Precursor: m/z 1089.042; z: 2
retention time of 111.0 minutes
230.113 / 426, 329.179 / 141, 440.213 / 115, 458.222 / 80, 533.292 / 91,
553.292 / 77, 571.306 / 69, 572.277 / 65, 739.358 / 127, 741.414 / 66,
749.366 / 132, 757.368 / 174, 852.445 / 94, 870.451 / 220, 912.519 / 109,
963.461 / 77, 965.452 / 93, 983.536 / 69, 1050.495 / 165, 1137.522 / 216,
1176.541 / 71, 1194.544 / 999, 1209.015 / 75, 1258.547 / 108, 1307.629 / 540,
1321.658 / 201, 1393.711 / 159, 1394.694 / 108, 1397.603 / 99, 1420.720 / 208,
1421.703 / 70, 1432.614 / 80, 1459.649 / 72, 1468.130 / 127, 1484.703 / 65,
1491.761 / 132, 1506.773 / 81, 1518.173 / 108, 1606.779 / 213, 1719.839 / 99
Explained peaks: {"y5": 533.292, "y7": 749.366, "y9": 963.461, "y10": 1050.495, "y11": 1137.522, "y12": 1194.544, "y13": 1307.629, "y14": 1420.720, "y15": 1491.761, "y16": 1606.779, "y17": 1719.839, "b5": 458.222, "b6": 571.306, "b8": 757.368, "b9": 870.451, "b10": 983.536, "y12-H2O": 1176.541, "b5-H2O": 440.213, "b6-H2O": 553.292, "b8-H2O": 739.358, "b9-H2O": 852.445, "internal LSGA": 329.179}
Candidate sequences:
* ELSGALDALLGSSDVSESADIK 99%
Modifications: none | Calculated mass: 2176.0747 Da | Explained intensity: 66% | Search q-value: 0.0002 | Neutral mass: 2176.069 Da

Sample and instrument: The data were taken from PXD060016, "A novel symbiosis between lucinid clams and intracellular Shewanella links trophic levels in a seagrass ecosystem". Experimental condition: organism: Loripes orbiculatus with symbionts (Candidatus Thiodiazotropha taylori, Shewanella sp.); material: gill tissue; setting: intertidal seagrass sediment. Protein cleavage by trypsin. The measurements used Q Exactive HF as the mass spectrometer and HCD for fragmentation.